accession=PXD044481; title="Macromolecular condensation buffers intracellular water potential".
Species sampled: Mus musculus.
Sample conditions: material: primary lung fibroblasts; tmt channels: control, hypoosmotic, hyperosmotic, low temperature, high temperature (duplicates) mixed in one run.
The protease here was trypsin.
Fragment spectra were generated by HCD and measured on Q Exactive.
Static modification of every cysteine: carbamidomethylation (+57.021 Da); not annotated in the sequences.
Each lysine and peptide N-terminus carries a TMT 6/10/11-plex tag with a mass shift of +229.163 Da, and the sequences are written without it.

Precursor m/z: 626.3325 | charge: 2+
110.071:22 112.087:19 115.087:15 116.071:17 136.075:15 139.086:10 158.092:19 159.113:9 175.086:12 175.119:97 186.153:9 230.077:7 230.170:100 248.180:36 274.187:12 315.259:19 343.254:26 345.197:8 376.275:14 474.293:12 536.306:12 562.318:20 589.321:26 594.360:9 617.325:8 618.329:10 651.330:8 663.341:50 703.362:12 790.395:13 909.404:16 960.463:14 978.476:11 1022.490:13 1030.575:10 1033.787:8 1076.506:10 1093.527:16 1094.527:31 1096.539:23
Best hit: LMDNSTSVR
Conf.: high
Runners-up: nothing close
Theoretical neutral mass: 1250.6492 Da
Share of listed intensity explained: 58%
Backbone bonds with an ion: 7 of 8
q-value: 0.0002
From protein: Nipped-B-like protein (Nipbl, Q6KCD5)
Protein positions: 1814-1822
Taxon: Mus musculus
Neutral mass: 1250.650 Da
Residues the ladder does not order: T6-S7
Fragment ions: 175.119 (y1), 274.187 (y2), 663.341 (y6), 909.404 (y8), 343.254 (b1), 474.293 (b2), 589.321 (b3), 703.362 (b4), 790.395 (b5), 978.476 (b7), 158.092 (y1-17), 960.463 (b7-18), 315.259 (a1), 617.325 (p-18^2+), 230.077 (DN internal), 112.087 (imm R-17), 230.170 (tag ion)